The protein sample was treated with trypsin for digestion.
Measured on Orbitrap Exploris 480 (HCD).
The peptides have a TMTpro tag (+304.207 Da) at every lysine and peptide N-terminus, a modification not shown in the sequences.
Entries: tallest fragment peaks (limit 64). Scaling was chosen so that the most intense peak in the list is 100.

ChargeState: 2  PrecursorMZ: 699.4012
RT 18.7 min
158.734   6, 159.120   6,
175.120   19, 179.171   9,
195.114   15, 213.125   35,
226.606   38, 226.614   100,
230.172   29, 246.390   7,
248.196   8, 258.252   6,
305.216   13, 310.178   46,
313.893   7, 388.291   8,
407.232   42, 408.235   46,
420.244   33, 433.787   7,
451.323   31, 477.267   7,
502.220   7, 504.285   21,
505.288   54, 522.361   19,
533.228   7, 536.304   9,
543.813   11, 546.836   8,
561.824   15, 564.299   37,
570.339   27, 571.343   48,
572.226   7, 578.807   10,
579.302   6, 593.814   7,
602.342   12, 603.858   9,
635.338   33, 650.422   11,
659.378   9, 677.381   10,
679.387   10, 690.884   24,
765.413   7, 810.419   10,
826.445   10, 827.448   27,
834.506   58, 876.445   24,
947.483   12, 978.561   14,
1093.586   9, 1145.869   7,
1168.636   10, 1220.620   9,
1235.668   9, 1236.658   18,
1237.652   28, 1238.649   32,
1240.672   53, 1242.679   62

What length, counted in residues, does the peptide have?
Length: 8 residues.

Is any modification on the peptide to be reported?
No, none.

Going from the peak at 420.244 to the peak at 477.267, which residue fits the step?
The match is glycine (G): gap 57.023, residue mass 57.021.

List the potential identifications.
DGSPSQAK (confidence 99%)

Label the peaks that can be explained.
305.216 -> cleaved tag; 420.244 -> b1; 451.323 -> y1; 477.267 -> b2; 522.361 -> y2; 536.304 -> a3; 564.299 -> b3; 650.422 -> y3; 690.884 -> parent-17(2+); 834.506 -> y5; 876.445 -> b6; 947.483 -> b7; 978.561 -> y7

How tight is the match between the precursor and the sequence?
Theoretical m/z = 699.3976, thus error = +5.1 ppm.

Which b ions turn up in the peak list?
b1, b2, b3, b6 and b7.

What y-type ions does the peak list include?
y1, y2, y3, y5 and y7.